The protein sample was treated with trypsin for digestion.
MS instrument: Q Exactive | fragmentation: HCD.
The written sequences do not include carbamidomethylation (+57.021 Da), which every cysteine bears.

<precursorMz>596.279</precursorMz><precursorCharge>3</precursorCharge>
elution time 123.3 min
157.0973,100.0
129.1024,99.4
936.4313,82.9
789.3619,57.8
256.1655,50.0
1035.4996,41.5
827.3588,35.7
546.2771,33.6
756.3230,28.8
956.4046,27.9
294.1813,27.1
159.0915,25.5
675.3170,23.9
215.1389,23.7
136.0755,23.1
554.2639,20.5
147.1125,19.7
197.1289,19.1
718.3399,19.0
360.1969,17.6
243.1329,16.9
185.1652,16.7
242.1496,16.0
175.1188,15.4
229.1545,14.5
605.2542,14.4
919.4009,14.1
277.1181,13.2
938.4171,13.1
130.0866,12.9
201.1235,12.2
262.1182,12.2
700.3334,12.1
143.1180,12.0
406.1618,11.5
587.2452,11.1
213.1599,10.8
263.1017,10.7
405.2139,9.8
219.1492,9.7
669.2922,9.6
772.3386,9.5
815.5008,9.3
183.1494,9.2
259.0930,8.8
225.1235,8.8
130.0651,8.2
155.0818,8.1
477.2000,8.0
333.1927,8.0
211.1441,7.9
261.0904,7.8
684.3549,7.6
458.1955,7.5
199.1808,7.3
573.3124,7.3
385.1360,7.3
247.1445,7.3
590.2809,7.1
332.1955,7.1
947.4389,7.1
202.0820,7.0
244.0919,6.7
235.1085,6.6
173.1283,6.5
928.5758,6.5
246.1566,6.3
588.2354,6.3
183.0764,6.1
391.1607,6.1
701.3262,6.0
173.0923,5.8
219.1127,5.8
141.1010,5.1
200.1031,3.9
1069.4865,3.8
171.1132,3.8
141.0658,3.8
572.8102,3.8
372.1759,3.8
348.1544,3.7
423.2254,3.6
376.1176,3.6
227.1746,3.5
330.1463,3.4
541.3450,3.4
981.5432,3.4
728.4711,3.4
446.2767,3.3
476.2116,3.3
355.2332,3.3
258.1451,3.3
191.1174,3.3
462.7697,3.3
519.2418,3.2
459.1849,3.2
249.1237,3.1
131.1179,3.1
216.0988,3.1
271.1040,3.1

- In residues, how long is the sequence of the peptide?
  Length: 15 residues.

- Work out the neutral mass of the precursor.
  1785.815 Da = 3 × (m/z − 1.00728).

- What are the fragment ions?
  {"y1-H2O": 129.1024, "y1-NH3": 130.0866, "y1": 147.1125, "b2-NH3": 183.0764, "b2": 200.1031, "y2": 294.1813, "b3-NH3": 330.1463, "int. AFE": 348.1544, "int. EEL": 372.1759, "int. DME": 376.1176, "y3-H2O": 405.2139, "int. FEE": 406.1618, "y3": 423.2254, "b4-NH3": 459.1849, "b4": 476.2116, "int. AFEE": 477.2000, "int. FEEL": 519.2418, "y4": 554.2639, "b5-H2O": 587.2452, "b5-NH3": 588.2354, "prec-H2O+++": 590.2809, "b5": 605.2542, "y5": 669.2922, "b6-H2O": 700.3334, "b6": 718.3399, "y6": 756.3230, "y7": 827.3588, "y8": 956.4046, "y9": 1069.4865}

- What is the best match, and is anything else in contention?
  {"QAFEELLEASDMEFK": 0.99}

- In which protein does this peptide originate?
  Peptidase M14 domain-containing protein (NEMVEDRAFT_v1g199717, A7RNH8), residues 74 to 88.

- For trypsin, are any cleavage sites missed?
  No, none.

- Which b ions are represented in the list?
  b2, b4, b5 and b6.